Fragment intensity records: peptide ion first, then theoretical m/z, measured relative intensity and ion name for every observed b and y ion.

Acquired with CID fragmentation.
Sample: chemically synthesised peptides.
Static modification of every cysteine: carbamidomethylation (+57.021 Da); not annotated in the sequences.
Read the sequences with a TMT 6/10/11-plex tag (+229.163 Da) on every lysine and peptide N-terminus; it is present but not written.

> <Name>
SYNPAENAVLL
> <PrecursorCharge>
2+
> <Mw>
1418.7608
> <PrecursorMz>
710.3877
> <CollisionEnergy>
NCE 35
m/z (Th),Int.,Annotation
245.186,33,y2
594.308,17,b3
891.441,17,b6
1076.521,33,b8
1175.589,100,b9

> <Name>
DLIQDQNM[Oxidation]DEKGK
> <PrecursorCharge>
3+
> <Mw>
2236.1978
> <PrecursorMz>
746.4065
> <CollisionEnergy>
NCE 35
m/z (Th),Int.,Annotation
345.197,17,b1
395.781,33,y3++
460.302,100,y4++
571.365,17,b3
648.355,17,y7++
712.384,83,y8++
814.451,83,b5
947.011,33,y12++
1318.615,17,b9

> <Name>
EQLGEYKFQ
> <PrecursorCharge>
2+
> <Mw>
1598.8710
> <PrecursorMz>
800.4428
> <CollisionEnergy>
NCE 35
m/z (Th),Int.,Annotation
359.213,18,b1
472.258,2,y5++
487.271,28,b2
500.769,1,y6++
600.355,20,b3
621.340,4,y8++
651.403,13,y3
653.874,78,b7++
657.377,11,b4
727.408,100,b8++
786.419,30,b5
814.466,26,y4
943.509,8,y5
949.483,10,b6
1000.530,43,y6
1113.614,21,y7
1241.673,14,y8
1306.741,1,b7
1453.809,1,b8